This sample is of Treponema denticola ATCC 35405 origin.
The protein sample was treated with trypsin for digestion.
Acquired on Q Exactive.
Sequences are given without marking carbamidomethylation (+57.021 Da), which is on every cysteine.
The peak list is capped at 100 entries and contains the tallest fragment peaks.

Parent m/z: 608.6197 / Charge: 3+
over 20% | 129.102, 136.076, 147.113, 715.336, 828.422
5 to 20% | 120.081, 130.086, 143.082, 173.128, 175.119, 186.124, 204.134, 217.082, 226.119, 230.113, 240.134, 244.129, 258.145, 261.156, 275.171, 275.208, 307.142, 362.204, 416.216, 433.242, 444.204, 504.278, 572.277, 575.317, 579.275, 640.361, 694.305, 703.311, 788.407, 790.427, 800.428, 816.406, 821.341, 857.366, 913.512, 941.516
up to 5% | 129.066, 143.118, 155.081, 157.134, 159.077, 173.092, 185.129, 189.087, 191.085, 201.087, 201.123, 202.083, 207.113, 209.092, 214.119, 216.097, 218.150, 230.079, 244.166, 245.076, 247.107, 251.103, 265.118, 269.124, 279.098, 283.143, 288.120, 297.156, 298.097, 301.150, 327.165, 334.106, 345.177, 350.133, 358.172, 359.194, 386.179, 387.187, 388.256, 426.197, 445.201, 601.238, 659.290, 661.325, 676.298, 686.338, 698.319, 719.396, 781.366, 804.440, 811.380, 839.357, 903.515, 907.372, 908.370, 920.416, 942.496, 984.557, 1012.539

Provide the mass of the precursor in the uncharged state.
1822.837 Da, calculated as (m/z − 1.00728) × 3.

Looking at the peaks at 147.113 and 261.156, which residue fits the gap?
That is a gap of 114.043, so it matches asparagine (N) (residue mass 114.043).

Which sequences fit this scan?
KSEAYDYYTQAAATNK
Reliability: 0.98
Close rivals: nothing close

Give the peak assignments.
129.102 (y1-H2O), 130.086 (y1-NH3), 136.076 (imm. Y), 147.113 (y1), 173.092 (b3^2), 214.119 (int AAA), 244.129 (y2-NH3), 261.156 (y2), 283.143 (int TQA-H2O), 288.120 (int SEA), 301.150 (int TQA), 327.165 (b3-H2O), 345.177 (b3), 350.133 (int AYD), 358.172 (int AATN), 362.204 (y3), 416.216 (b4), 433.242 (y4), 504.278 (y5), 575.317 (y6), 579.275 (b5), 676.298 (b6-H2O), 694.305 (b6), 857.366 (b7)